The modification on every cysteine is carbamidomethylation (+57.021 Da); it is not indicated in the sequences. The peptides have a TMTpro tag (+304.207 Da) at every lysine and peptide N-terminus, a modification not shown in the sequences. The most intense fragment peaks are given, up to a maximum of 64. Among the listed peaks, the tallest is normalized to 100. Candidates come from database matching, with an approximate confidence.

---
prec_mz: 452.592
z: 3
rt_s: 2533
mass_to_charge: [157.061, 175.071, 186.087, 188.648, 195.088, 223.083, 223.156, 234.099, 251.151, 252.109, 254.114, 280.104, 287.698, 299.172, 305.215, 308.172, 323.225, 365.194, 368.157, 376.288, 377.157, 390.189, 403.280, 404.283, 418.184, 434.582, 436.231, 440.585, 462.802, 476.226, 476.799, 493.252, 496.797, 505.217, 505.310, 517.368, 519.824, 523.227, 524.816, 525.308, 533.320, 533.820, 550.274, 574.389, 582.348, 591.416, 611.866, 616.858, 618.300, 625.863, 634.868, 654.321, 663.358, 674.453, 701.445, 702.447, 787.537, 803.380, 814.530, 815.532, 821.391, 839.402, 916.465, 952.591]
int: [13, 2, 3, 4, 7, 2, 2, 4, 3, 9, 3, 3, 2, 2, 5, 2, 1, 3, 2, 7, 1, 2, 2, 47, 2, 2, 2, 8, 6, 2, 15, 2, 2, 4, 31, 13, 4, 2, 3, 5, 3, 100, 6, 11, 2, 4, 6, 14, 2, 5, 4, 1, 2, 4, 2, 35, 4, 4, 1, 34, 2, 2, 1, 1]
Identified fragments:
| m/z | ion |
|---|---|
| 654.32 | y(7) |
| 839.40 | y(9) +GQ |
| 404.28 | b(1) +V |
| 517.37 | b(2) +L |
| 574.39 | b(3) +G |
| 702.45 | b(4) +Q |
| 815.53 | b(5) +L |
| 952.59 | b(6) +H |
| 476.80 | b(6)++ |
| 505.31 | b(7)++ +G |
| 533.82 | b(8)++ +G |
| 582.35 | b(9)++ +P |
| 625.86 | b(10)++ +S |
| 175.07 | y(2)-H2O |
| 523.23 | y(6)-H2O |
| 821.39 | y(9)-H2O |
| 496.80 | b(7)-NH3++ |
| 524.82 | b(8)-H2O++ |
| 525.31 | b(8)-NH3++ |
| 616.86 | b(10)-H2O++ |
| 376.29 | a(1) |
| 674.45 | a(4) |
| 787.54 | a(5) |
| 186.09 | internal GQ |
| 195.09 | internal HG |
| 223.16 | internal LH-CO |
| 251.15 | internal LH |
| 252.11 | internal HGG |
| 299.17 | internal LGQ |
| 308.17 | internal LHG |
| 365.19 | internal LHGG |
| 436.23 | internal GQLH |
| 305.22 | cleaved tag |
Peptide matches: {"VLGQLHGGPSS": 0.99}
PTMs: only the fixed ones
Molecular formula: C53[13C]7H99N15[15N]2O18
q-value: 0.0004
Observed mass: 1354.754 Da
Order not fixed by the main ion series: none

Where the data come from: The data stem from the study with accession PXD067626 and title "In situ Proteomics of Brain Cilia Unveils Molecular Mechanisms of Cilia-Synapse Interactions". The biological source of the sample is Mus musculus. Sample details: extract: streptavidin-enriched biotinylated proteins; fraction: fraction 11. The proteins were cleaved with trypsin. The method of fragmentation was HCD.